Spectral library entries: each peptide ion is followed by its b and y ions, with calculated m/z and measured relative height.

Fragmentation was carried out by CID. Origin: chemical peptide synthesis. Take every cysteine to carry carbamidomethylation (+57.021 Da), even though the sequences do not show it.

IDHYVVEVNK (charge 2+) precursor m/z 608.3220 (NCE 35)
229.118  0.032 <b2>
261.156  0.166 <y2>
294.671  0.001 <y5(2+)>
314.658  0.003 <b5(2+)>
344.205  0.008 <y6(2+)>
360.224  0.213 <y3>
364.192  0.004 <b6(2+)>
366.177  0.387 <b3>
425.737  0.006 <y7(2+)>
428.714  0.007 <b7(2+)>
478.248  0.008 <b8(2+)>
489.267  0.264 <y4>
529.241  0.295 <b4>
535.269  0.034 <b9(2+)>
588.335  0.493 <y5>
628.309  0.359 <b5>
687.404  0.929 <y6>
727.377  0.290 <b6>
850.467  1.000 <y7>
856.420  0.319 <b7>
955.488  0.245 <b8>
987.526  0.119 <y8>
1069.531  0.126 <b9>
1102.553  0.028 <y9>

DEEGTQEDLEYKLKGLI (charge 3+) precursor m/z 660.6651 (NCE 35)
245.077  0.120 <b2>
245.186  0.120 <y2>
272.197  0.001 <y5(2+)>
302.207  0.008 <y3>
336.244  0.003 <y6(2+)>
374.119  0.075 <b3>
417.776  0.021 <y7(2+)>
430.302  0.012 <y4>
431.141  0.015 <b4>
482.297  0.017 <y8(2+)>
532.189  0.027 <b5>
538.839  0.054 <y9(2+)>
543.386  0.016 <y5>
596.353  0.088 <y10(2+)>
660.874  0.001 <y11(2+)>
671.481  0.010 <y6>
719.304  0.008 <b12(2+)>
724.903  0.162 <y12(2+)>
775.427  0.138 <y13(2+)>
775.846  0.138 <b13(2+)>
789.290  0.020 <b7>
803.938  0.816 <y14(2+)>
834.545  0.016 <y7>
839.894  0.018 <b14(2+)>
868.405  1.000 <b15(2+)>
868.459  1.000 <y15(2+)>
904.317  0.008 <b8>
924.947  0.039 <b16(2+)>
932.981  0.008 <y16(2+)>
963.587  0.008 <y8>
1017.401  0.004 <b9>
1076.671  0.012 <y9>
1146.443  0.002 <b10>
1191.698  0.003 <y10>
1309.507  0.001 <b11>
1320.741  0.001 <y11>
1437.602  0.001 <b12>

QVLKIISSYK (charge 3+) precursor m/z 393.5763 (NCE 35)
147.113  0.019 <y1>
199.108  0.044 <y3(2+)>
228.134  0.136 <b2>
235.160  0.001 <b4(2+)>
242.624  0.080 <y4(2+)>
299.166  0.110 <y5(2+)>
310.176  0.016 <y2>
341.218  0.008 <b3>
348.244  0.073 <b6(2+)>
355.708  0.275 <y6(2+)>
397.208  0.015 <y3>
419.755  0.109 <y7(2+)>
469.313  0.025 <b4>
476.297  0.474 <y8(2+)>
484.240  1.000 <y4>
516.808  0.057 <b9(2+)>
525.832  0.063 <y9(2+)>
597.324  0.114 <y5>
695.481  0.005 <b6>
710.408  0.031 <y6>

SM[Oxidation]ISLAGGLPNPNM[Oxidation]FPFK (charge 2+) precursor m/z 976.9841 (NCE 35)
294.181  0.004 <y2>
348.159  0.005 <b3>
391.234  0.036 <y3>
435.191  0.004 <b4>
538.302  0.029 <y4>
548.275  0.009 <b5>
554.268  0.003 <y9(2+)>
619.312  0.035 <b6>
639.321  0.003 <y11(2+)>
667.832  0.002 <y12(2+)>
676.333  0.015 <b7>
685.338  0.018 <y5>
703.350  0.006 <y13(2+)>
733.355  0.044 <b8>
799.381  0.011 <y6>
803.408  0.013 <y15(2+)>
846.439  0.292 <b9>
859.950  0.043 <y16(2+)>
896.433  0.138 <y7>
933.468  0.027 <y17(2+)>
943.492  0.017 <b10>
1010.476  0.016 <y8>
1057.535  0.056 <b11>
1107.529  1.000 <y9>
1154.587  0.003 <b12>
1220.613  0.068 <y10>
1268.630  0.008 <b13>
1277.635  0.086 <y11>
1334.656  0.220 <y12>
1405.693  0.110 <y13>
1415.666  0.030 <b14>
1518.777  0.019 <y14>
1562.734  0.056 <b15>
1605.809  0.022 <y15>
1718.893  0.006 <y16>
1806.855  0.010 <b17>